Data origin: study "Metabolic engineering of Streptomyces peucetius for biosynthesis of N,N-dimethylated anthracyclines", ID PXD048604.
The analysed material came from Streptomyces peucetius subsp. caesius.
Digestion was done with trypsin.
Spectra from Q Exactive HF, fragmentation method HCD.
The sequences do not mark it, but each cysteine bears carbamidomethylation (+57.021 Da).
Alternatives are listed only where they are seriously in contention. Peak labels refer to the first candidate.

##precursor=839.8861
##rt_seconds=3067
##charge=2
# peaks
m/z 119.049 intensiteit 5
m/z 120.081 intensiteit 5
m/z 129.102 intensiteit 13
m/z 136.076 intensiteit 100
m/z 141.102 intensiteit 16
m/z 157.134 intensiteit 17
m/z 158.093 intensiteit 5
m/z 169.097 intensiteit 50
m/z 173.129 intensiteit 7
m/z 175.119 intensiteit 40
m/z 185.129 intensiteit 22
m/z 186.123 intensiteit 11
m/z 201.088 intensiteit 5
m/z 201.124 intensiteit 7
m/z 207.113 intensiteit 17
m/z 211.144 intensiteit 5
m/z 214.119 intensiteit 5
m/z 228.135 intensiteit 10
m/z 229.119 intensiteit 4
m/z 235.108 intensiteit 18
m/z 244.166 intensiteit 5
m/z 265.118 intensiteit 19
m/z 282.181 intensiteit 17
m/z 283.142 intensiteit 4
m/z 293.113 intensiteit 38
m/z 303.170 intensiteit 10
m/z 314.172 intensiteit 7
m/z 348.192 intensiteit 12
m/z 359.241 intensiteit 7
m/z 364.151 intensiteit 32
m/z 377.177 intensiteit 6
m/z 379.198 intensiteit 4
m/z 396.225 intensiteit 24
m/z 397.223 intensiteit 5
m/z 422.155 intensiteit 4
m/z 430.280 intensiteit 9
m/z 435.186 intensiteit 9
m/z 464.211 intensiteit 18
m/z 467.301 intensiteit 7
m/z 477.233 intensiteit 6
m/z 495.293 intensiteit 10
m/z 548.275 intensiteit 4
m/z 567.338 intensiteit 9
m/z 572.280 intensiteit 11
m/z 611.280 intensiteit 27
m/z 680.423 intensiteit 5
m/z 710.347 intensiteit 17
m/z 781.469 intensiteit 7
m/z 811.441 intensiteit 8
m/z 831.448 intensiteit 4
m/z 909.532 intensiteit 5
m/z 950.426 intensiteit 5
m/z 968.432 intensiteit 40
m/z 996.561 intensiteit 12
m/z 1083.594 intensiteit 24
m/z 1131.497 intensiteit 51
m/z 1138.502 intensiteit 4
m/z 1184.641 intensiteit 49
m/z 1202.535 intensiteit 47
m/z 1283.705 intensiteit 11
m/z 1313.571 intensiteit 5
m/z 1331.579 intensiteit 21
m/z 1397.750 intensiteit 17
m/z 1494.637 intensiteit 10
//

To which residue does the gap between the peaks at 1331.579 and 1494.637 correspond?
Difference 163.058, in line with tyrosine (Y) (residue mass 163.063).

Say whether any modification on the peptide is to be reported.
No reportable modification.

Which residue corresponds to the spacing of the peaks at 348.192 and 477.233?
The interval measures 129.041 and matches glutamate (E), residue mass 129.043.

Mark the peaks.
120.081 is F immonium | 136.076 is Y immonium | 157.134 is a(2) | 158.093 is y(1)-17 | 175.119 is y(1) | 185.129 is b(2) | 201.088 is int. EA | 201.124 is int. EV-28 | 207.113 is int. AY-28 | 229.119 is int. EV | 235.108 is int. AY | 265.118 is int. YE-28 | 293.113 is int. YE | 348.192 is b(3) | 364.151 is int. AYE | 377.177 is y(3) | 422.155 is int. YEE | 435.186 is int. AYEA | 464.211 is y(4) | 477.233 is b(4) | 548.275 is b(5) | 611.280 is y(5) | 710.347 is y(6) | 950.426 is y(8)-18 | 968.432 is y(8) | 1131.497 is y(9) | 1202.535 is y(10) | 1313.571 is y(11)-18 | 1331.579 is y(11) | 1494.637 is y(12)

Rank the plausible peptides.
* LAYEAYEEVFSSDR (confidence 99%)

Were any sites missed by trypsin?
None were missed.

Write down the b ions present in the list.
b2, b3, b4 and b5.

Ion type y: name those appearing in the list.
y1, y3, y4, y5, y6, y8, y9, y10, y11 and y12.

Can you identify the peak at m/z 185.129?
The identity of the m/z 185.129 peak is b(2): the first 2 residues (LA), charge 1+.